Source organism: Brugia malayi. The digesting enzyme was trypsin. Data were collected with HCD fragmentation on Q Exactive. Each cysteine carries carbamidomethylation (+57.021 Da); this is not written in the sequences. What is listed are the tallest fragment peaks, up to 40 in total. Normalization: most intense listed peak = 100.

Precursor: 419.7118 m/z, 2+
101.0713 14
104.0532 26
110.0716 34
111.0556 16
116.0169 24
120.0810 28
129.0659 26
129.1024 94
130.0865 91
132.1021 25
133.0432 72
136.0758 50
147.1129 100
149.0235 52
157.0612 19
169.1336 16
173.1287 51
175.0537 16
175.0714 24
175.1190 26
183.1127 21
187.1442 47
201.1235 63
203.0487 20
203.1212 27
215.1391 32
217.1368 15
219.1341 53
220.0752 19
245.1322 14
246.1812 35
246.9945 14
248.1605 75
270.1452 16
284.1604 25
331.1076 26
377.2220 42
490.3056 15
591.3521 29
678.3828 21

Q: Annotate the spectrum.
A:
- y1, 147.1129
- y2, 246.1812
- y3, 377.2220
- y4, 490.3056
- y5, 591.3521
- y6, 678.3828
- y1-H2O, 129.1024
- y1-NH3, 130.0865
- b3-H2O, 331.1076
- a1, 133.0432
- a2, 220.0752
- imm. M, 104.0532

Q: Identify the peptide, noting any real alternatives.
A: CSTIMVK (near certain, 99%)

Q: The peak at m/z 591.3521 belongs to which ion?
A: That's y5 at m/z 591.3521, in other words the last 5 residues (TIMVK), charge 1+.